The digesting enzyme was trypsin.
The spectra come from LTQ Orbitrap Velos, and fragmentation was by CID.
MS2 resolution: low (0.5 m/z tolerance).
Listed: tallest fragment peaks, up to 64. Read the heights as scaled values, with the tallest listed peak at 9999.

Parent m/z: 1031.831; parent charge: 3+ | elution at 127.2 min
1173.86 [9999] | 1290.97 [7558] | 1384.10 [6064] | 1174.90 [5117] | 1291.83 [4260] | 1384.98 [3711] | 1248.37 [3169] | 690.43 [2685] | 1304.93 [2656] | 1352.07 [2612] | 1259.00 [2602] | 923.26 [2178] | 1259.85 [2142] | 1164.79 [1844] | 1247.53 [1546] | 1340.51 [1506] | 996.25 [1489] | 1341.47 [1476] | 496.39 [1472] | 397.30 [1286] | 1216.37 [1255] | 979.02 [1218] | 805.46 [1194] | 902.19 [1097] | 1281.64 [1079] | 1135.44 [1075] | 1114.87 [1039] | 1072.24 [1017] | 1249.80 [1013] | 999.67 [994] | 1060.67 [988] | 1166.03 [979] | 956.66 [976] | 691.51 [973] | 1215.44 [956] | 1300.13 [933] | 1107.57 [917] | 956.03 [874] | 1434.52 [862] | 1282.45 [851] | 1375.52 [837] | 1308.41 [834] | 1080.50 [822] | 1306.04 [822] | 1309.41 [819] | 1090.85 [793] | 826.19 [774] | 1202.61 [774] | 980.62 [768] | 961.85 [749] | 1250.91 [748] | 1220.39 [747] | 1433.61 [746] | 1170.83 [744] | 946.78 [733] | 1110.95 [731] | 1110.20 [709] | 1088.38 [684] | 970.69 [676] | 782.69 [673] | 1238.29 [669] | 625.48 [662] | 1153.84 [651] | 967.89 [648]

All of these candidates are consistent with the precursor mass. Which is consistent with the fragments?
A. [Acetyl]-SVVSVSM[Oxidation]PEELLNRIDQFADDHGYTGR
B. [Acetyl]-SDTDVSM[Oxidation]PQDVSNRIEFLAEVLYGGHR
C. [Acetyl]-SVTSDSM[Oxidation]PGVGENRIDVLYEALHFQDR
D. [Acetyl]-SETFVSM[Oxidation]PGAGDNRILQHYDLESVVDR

Option: A; peptide: [Acetyl]-SVVSVSM[Oxidation]PEELLNRIDQFADDHGYTGR. Matched b and y ions by option: 14 for A, 3 for B, 6 for C and 2 for D.

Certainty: probable
Peak annotations: b4-18 = 397.30; y4 or b5-18 = 496.39; y6 = 690.43; y6 iso1 = 691.51; y7 = 805.46; y25^3 = 956.03; y17^2 = 996.25; y18^2 = 1060.67; y20-18^2 = 1164.79; y20^2 = 1173.86; b21^2 = 1202.61; y21-18^2 = 1238.29; y21^2 = 1247.53; y22^2 = 1290.97; y23^2 = 1340.51; y24^2 = 1384.10; y25^2 = 1433.61